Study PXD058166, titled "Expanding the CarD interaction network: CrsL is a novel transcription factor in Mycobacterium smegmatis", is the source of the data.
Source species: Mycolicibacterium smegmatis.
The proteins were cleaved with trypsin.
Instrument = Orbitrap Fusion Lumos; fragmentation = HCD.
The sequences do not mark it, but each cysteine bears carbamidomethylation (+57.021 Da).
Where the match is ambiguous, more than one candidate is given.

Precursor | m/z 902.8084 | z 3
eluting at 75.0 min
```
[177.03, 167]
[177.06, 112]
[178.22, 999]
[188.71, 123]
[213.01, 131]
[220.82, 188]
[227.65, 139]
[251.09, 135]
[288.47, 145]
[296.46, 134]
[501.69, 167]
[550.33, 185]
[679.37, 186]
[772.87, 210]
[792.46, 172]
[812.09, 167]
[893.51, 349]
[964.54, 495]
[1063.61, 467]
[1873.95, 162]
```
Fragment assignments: 550.33 -> y4 | 679.37 -> y5 +E | 792.46 -> y6 +I | 893.51 -> y7 +T | 964.54 -> y8 +A | 1063.61 -> y9 +V | 772.87 -> b15^2
Ranking: {"NAGKPITSSTLTEEDVVATIEYLVR": 0.90}
Molecular formula: C118H196N30O42
Precursor mass error: -3.3 ppm
Share of listed intensity explained: 43%
Cleavages seen: 7 of 24
Source protein: DNA-directed RNA polymerase subunit beta (rpoB, P60281)
Protein positions: 314-338
Species: Mycolicibacterium smegmatis
Observed mass: 2705.403 Da
Peptide ends: one end was not made by the enzyme